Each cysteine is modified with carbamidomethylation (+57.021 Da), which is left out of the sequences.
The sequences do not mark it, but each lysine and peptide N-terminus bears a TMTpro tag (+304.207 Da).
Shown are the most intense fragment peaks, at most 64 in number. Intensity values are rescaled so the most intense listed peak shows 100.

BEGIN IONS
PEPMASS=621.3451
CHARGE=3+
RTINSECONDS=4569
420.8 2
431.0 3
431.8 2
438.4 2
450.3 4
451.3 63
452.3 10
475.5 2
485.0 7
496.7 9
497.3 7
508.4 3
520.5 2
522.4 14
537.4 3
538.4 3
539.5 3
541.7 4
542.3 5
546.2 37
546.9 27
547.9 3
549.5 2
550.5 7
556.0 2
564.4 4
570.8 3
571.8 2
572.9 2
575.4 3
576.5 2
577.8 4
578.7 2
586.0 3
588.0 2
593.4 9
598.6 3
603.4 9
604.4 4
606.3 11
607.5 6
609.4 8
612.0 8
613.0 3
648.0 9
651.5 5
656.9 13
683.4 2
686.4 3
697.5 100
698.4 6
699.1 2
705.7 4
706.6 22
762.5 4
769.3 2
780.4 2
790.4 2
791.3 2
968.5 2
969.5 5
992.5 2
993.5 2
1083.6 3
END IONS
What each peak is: 451.3 = y1, 550.5 = y2, 651.5 = y3, 969.5 = b6, 606.3 = b8++, 656.9 = b9++, 706.6 = b10++, 762.5 = y4-H2O, 648.0 = b9-H2O++, 697.5 = b10-H2O++
Likeliest peptide: FDAMAELETVK
Match probability: 99%
Modified residues: only the fixed ones
Elemental formula: C71[13C]14H138N14[15N]4O25S
Theoretical neutral mass: 1861.0152 Da
Error: -0.9 ppm
Bond coverage: 4 of 10
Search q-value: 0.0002
Protein match: Retinol-binding protein 3 (RBP3, P10745)
Residues: 748-758
Neutral mass: 1861.013 Da
Order not shown by the fragments: F1-E6, L7-E8

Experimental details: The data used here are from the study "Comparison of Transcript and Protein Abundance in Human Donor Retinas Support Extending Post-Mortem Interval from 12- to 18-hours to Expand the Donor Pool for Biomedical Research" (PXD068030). The origin of the sample is Homo sapiens. Experimental condition: material: retina (macular punch inferior to fovea); mixed in multiplex: post-mortem interval 12 h and 18 h, 7 donors; fraction: high pH fraction 27% acetonitrile. The proteins were cleaved with trypsin. Instrument used: Orbitrap Eclipse. Fragmentation used: CID. Fragment masses are of low resolution, good to about 0.5 m/z.